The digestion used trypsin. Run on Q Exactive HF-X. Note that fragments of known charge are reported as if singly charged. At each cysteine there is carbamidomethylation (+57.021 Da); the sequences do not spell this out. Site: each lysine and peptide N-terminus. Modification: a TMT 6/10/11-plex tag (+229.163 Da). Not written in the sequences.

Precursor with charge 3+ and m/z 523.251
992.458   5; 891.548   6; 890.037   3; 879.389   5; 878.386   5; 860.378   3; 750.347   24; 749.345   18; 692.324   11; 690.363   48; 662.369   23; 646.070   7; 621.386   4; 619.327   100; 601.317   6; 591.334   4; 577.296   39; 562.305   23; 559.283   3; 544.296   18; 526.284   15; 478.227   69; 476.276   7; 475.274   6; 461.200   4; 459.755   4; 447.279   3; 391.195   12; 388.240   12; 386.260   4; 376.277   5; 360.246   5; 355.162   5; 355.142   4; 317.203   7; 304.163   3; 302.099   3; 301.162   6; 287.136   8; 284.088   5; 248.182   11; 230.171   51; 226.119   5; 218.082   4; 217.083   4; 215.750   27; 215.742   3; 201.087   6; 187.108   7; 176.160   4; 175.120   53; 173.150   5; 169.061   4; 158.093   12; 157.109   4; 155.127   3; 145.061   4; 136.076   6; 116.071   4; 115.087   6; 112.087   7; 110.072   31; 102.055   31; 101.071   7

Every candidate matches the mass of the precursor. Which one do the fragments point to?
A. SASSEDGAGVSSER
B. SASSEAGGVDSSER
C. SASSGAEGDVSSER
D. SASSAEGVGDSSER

Option: C; peptide: SASSGAEGDVSSER. Totals of matched b and y ions: 9 for A, 10 for B, 14 for C and 9 for D.

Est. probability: 0.99
Annotated peaks:
ion	m/z
Imm-E	102.06
Imm-R-17	112.09
int SG	145.06
y_1-18	157.11
y_1-17	158.09
y_1	175.12
int VS	187.11
int AE	201.09
int SE	217.08
tag ion	230.17
int EGD-18	284.09
y_2-17	287.14
int EGD	302.10
y_2	304.16
b_1	317.20
a_2	360.25
b_2	388.24
y_3	391.20
a_3	447.28
y_4-17	461.20
b_3	475.27
y_4	478.23
b_4-18	544.30
y_5-18	559.28
b_4	562.31
y_5	577.30
a_5	591.33
b_5-18	601.32
b_5	619.33
a_6	662.37
b_6	690.36
y_6	692.32
y_7	749.35
y_8-18	860.38
y_8	878.39
y_8 iso1	879.39